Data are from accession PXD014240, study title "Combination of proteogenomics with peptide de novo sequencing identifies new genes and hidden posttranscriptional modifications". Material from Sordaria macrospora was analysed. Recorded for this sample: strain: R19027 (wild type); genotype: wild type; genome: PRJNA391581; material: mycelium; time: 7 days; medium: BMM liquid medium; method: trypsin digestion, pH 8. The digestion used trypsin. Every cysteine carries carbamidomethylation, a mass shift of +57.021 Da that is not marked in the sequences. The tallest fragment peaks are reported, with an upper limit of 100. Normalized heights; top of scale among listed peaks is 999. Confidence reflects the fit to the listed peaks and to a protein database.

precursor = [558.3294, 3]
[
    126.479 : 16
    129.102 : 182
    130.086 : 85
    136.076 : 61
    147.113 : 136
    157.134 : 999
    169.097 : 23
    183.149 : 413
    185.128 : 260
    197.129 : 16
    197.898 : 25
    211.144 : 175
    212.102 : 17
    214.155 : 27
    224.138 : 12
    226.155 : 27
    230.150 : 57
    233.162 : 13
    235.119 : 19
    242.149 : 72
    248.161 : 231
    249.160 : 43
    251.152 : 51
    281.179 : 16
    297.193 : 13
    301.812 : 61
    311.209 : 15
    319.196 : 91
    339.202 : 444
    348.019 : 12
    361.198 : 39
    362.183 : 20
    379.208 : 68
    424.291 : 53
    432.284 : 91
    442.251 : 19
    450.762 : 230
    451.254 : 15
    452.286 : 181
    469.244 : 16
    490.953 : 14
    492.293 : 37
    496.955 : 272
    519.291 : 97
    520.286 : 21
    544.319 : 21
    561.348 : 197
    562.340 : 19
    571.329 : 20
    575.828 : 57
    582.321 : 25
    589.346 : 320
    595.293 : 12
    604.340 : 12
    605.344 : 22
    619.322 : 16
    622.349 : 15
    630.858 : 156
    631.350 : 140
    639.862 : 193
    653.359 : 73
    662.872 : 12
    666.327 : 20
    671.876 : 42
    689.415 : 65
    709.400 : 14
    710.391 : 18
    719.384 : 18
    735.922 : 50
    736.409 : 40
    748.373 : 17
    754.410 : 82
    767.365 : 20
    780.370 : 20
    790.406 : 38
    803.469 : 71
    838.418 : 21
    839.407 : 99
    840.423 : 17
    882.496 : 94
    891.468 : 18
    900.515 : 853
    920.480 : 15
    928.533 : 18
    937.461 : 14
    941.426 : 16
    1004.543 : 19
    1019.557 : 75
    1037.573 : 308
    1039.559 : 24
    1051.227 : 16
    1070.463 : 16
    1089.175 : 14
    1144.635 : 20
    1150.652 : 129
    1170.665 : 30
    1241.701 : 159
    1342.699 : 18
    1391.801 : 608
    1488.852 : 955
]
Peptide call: ALPLQIHPNKELATK
Chance of being right: 0.99
Modified residues: none; Calculated mass: 1671.9672 Da; Error: -0.5 ppm; Matched intensity: 85%; Backbone bonds with an ion: 12 of 14; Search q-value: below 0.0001; From protein: Mannose-6-phosphate isomerase (SMACR_09165, A0A8S8ZWY9); Taxon: Sordaria macrospora; Neutral mass: 1671.966 Da; Residues whose order the peaks leave open: A1-L2, K10-E11
Assigned peaks:
129.102: y1-H2O
130.086: y1-NH3
147.113: y1
157.134: a2
183.149: internal LP-CO
185.128: b2
211.144: internal LP
212.102: internal PN
214.155: internal LQ-CO
230.150: y2-H2O
235.119: internal HP
242.149: internal LQ
248.161: y2
251.152: internal IH
319.196: y3
339.202: internal PLQ
379.208: internal QIH
432.284: y4
442.251: y8-NH3²⁺
450.762: y8²⁺
452.286: internal LPLQ
469.244: internal PNKE
492.293: internal LQIH
496.955: y13³⁺
519.291: y9²⁺
575.828: y10²⁺
582.321: internal PNKEL
589.346: internal PLQIH
630.858: y11-H2O²⁺
631.350: y11-NH3²⁺
639.862: y11²⁺
653.359: internal PNKELA
689.415: y6
735.922: y13-H2O²⁺
803.469: y7
882.496: y8-H2O
900.515: y8
1019.557: y9-H2O
1037.573: y9
1150.652: y10
1241.701: b11
1391.801: y12
1488.852: y13